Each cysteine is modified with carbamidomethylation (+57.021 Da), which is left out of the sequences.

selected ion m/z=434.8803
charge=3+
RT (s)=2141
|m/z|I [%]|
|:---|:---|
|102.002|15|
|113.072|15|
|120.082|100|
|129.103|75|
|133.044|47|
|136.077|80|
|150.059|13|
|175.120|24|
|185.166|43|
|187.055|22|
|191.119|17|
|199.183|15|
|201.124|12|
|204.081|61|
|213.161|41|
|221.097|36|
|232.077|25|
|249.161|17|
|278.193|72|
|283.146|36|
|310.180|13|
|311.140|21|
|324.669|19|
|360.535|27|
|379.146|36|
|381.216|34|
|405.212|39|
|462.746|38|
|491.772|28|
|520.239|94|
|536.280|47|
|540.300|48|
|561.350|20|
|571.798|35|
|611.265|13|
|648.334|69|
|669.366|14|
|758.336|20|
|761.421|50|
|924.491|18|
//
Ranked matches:
1. CAFYLKDTER (99%)
Explained intensity: 60%
From protein: Recombining binding protein suppressor of hairless (RBPJ, Q06330)
Location: 286-295
Species: Homo sapiens
Identified fragments:
ion	m/z
imm. F	120.08
y4	520.24
imm. Y	136.08
y5	648.33
a2	204.08
y6	761.42
y8^2	536.28
a1	133.04
y3	405.21
y7^2	462.75
int. FY-CO	283.15
b3	379.15
y9^2	571.80
y6^2	381.22
b2	232.08
y1	175.12
int. FY	311.14
y5^2	324.67
y7	924.49

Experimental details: The material is from Homo sapiens. Recorded for this sample: extract: whole proteome; method: triplex SILAC (light/medium/heavy), basic reversed-phase fractionation, Q Exactive; silac mix: light DMSO, medium lenalidomide 1 uM, heavy lenalidomide 10 uM; fraction: 22. The sample was digested using trypsin. Precursor fragmentation: HCD.